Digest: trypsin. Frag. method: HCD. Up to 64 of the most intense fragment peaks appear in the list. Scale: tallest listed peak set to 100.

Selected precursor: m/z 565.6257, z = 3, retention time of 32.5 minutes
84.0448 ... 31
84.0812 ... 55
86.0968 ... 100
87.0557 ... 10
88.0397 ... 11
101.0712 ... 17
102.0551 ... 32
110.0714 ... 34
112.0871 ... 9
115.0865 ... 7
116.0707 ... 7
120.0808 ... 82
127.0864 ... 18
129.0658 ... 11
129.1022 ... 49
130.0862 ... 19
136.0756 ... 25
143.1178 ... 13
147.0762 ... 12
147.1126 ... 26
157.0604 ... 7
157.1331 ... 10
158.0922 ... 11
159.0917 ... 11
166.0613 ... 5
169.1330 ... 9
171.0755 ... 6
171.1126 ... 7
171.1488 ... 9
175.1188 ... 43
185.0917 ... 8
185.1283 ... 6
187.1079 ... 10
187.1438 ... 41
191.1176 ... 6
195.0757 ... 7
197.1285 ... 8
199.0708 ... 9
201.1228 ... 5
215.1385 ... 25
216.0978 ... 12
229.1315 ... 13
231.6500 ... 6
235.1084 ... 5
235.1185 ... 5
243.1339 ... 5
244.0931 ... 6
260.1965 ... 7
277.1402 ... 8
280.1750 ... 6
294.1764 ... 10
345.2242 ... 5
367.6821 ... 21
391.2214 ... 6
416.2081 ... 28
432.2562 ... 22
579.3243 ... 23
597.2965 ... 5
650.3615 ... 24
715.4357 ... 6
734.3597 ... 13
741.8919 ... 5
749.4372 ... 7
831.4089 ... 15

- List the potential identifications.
  DPHRPVEDVAFSVAR
Conf.: 99%
Alternative assignments: none

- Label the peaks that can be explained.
  175.12,y1+ +R
345.22,y3+ +VA
432.26,y4+ +S
579.32,y5+ +F
650.36,y6+ +A
741.89,y13++
831.41,b7+
416.21,b7++
158.09,y1-NH3+
229.13,y2-NH3+
195.08,b2-H2O+
88.04,a1+
185.09,a2+
391.22,int PHR
84.04,Imm-E-H2O
102.06,Imm-E
110.07,Imm-H
112.09,Imm-R-NH3
120.08,Imm-F

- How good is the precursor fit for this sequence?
  The m/z should be 565.6251 in theory, so the error is +1.0 ppm.